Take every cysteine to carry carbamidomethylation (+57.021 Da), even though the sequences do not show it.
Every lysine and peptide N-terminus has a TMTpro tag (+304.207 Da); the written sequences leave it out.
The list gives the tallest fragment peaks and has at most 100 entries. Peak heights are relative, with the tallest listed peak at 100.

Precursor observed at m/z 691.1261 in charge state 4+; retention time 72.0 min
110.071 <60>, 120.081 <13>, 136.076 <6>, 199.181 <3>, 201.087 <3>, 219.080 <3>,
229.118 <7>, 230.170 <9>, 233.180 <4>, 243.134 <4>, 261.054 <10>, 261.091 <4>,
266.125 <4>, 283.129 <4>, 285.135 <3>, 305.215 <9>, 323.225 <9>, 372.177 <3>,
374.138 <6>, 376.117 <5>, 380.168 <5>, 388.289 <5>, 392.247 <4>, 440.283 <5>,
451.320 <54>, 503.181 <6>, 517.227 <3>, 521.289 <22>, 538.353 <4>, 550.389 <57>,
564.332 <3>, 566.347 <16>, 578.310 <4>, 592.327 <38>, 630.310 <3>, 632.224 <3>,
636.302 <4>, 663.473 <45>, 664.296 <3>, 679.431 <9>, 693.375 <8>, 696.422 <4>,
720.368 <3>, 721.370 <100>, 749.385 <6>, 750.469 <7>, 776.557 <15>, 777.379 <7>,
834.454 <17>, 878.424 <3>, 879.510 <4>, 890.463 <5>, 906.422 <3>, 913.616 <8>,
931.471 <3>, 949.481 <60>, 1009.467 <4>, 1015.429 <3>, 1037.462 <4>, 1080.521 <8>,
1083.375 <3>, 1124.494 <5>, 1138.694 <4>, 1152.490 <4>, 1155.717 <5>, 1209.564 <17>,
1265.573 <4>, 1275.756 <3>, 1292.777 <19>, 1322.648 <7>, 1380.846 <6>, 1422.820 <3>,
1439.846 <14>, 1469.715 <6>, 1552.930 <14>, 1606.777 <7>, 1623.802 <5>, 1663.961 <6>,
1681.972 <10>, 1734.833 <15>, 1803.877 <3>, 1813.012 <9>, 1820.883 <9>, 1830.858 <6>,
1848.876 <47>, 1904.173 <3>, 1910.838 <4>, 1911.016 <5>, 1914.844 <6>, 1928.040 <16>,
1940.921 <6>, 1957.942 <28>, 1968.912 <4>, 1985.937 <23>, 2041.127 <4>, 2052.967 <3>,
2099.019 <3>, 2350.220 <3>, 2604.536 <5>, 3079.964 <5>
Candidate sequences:
1. SEAEIDMELFHQNHLIVK (99%)
Chemical formula: C111[13C]14H199N27[15N]4O36S
Calculated monoisotopic mass: 2760.4766 Da
Precursor mass error: -0.5 ppm
Share of listed intensity explained: 78%
Cleavages seen: 17 of 17
Measured neutral mass: 2760.475 Da
Residues the ladder does not order: none
Peak annotations:
mz,ion
110.071,imm(H)
120.081,imm(F)
201.087,internal-EA
229.118,internal-ID
243.134,internal-EI
261.091,internal-ME
266.125,internal-HQ
285.135,internal-FH
305.215,tag ion
376.117,internal-DME
380.168,internal-HQN
392.247,b1
451.320,y1
517.227,internal-HQNH
521.289,b2
550.389,y2
564.332,a3
592.327,b3
663.473,y3
693.375,a4
721.370,b4
776.557,y4
834.454,b5
913.616,y5
931.471,b6-H2O
949.481,b6
1080.521,b7
1138.694,y7-NH3
1155.717,y7
1209.564,b8
1275.756,y8-NH3
1292.777,y8
1322.648,b9
1422.820,y9-NH3
1439.846,y9
1469.715,b10
1552.930,y10
1606.777,b11
1663.961,y11-H2O
1681.972,y11
1734.833,b12
1813.012,y12
1820.883,a13
1830.858,b13-H2O
1848.876,b13
1911.016,y13-NH3
1928.040,y13
1957.942,a14
1968.912,b14-NH3
1985.937,b14
2041.127,y14
2099.019,b15

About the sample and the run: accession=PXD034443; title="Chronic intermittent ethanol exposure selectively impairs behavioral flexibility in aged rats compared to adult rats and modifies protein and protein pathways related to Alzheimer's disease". organism=Rattus norvegicus. Experimental condition: material: hippocampus; time: young adult (8 weeks old at start); tmt mix: ethanol gavage and water gavage rats; fraction: 23. Digestion protease: trypsin. Instrument = Q Exactive HF.